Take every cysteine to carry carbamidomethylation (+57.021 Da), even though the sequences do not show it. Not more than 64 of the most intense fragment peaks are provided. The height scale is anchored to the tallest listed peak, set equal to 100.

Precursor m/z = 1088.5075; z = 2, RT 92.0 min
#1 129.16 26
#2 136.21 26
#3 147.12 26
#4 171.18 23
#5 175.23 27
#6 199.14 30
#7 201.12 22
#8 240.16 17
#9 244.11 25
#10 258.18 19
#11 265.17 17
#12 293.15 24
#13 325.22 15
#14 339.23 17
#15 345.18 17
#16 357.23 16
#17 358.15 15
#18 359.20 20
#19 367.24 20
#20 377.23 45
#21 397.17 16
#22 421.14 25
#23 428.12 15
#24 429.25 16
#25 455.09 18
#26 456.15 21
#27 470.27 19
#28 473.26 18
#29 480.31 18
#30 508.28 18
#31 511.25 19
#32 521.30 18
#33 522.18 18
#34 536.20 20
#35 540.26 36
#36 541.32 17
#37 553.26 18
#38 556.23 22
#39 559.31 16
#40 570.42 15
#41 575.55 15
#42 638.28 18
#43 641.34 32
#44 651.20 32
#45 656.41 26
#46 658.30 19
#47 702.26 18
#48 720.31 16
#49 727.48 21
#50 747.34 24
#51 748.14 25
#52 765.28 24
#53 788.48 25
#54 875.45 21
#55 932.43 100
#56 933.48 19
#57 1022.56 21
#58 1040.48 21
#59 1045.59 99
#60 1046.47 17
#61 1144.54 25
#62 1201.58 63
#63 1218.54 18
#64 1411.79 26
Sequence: YEQDDNPLGVIGSFTYTEK [99%]
Modifications: none; Precursor mass error: -0.2 ppm; Share of listed intensity explained: 51%; Cleavages seen: 15 of 18; Precursor neutral mass: 2175.000 Da; Residues whose order the peaks leave open: Y1-E2, P7-L8, T17-E18
Peak labels:
mz,ion
129.16,y1-H2O+
147.12,y1+
258.18,y2-H2O+
265.17,a2+
293.15,b2+
359.20,y3-H2O+
377.23,y3+
421.14,b3+
508.28,a4+
536.20,b4+
540.26,y4+
541.32,y4+ isotope
641.34,y5+
651.20,b5+
747.34,b6-H2O+
765.28,b6+
788.48,y6+
875.45,y7+
932.43,y8+
933.48,y8+ isotope
1045.59,y9+
1046.47,y9+ isotope
1144.54,y10+
1201.58,y11+
1411.79,y13+

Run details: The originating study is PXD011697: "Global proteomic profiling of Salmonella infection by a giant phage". Organism of origin: Salmonella phage SPN3US. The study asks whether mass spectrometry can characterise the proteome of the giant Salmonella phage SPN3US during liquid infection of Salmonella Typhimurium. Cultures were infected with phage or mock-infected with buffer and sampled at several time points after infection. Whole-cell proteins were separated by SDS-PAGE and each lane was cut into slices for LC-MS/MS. Recorded for this sample: material: cells; medium: M9CA medium with glucose. The enzyme used for digestion was trypsin. What were the spectra measured on? Orbitrap Fusion Lumos. Fragments were measured at unit resolution, so match them within 0.5 m/z.